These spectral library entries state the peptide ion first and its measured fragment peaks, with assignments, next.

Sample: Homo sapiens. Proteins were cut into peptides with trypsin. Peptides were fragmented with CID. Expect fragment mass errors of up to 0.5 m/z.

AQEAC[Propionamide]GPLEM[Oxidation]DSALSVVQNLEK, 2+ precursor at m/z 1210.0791
503.45(0.38) (y4)
574.34(0.17) (b5)
614.46(0.26) (y5-NH3 or b6-NH3)
631.37(0.37) (b6)
730.44(0.52) (y6)
731.54(0.23) (y6 isotope)
760.50(0.19)
829.60(0.25) (y7)
899.60(0.18) (y8-NH3)
916.67(1.00) (y8)
917.47(0.38) (y8 isotope)
923.88(0.23) (y17^2)
970.53(0.18) (b9)
1010.48(0.67) (y18^2)
1011.13(0.30)
1029.64(0.34) (y9)
1046.11(0.17) (y19^2)
1100.69(0.39) (y10)
1178.16(0.71)
1178.86(0.17)
1181.56(0.18)
1187.75(0.66) (y11)
1188.80(0.23) (y11 isotope)
1192.01(0.19)
1192.81(0.64)
1302.84(0.68) (y12)
1303.85(0.18) (y12 isotope)
1386.89(0.18)
1449.82(0.28) (y13)
1451.02(0.40)
1503.91(0.26) (b14)
1573.06(0.18)
1579.00(0.42) (y14)
1579.97(0.24) (y14 isotope)
1590.93(0.18) (b15)
1689.91(0.31) (b16)
1789.06(0.60) (y16)
1790.19(0.40) (y16 isotope)
1846.15(0.80) (y17)
1847.23(0.73) (y17 isotope)
Confidence: probable